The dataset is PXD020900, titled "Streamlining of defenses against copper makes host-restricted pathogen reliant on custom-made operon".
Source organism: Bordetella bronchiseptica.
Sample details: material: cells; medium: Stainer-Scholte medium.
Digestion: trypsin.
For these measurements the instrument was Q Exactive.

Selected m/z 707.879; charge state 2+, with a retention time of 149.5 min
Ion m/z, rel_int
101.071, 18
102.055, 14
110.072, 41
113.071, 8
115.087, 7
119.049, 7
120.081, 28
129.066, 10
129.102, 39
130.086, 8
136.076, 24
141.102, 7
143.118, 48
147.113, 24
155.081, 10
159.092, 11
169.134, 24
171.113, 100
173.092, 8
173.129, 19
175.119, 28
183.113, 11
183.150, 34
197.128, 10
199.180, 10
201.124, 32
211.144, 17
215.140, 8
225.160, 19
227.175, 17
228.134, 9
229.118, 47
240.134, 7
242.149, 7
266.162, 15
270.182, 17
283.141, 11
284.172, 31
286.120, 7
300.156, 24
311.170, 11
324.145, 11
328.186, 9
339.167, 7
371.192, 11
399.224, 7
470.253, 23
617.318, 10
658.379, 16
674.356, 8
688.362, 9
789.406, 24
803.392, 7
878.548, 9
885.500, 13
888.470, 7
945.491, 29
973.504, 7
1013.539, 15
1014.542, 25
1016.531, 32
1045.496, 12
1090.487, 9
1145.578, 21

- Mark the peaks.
  101.071 int. AG-CO, 102.055 imm E, 110.072 imm H, 120.081 imm F, 129.066 int. AG, 129.102 y1-H2O, 130.086 y1-NH3, 143.118 a2, 147.113 y1, 155.081 int. TA-H2O, 159.092 imm W, 171.113 b2, 173.092 int. TA, 173.129 int. VT-CO, 183.113 int. VT-H2O, 201.124 int. VT, 228.134 int. AGV, 229.118 int. VE, 266.162 y2-H2O, 270.182 b3, 284.172 y2, 300.156 int. AVE, 324.145 int. WH, 371.192 int. AVEA, 399.224 b4, 617.318 y4, 688.362 y5, 789.406 y6, 888.470 y7, 1016.531 y9, 1145.578 y10

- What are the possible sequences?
  VAVEAGVTAFWHK
Posterior probability: 99%

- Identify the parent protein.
  Transketolase (tkt, A0ABR4R9H4), residues 635 to 647.

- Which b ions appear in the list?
  b2, b3 and b4.

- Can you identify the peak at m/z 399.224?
  Assignment for m/z 399.224: b4, i.e. the first 4 residues (VAVE), charge 1+.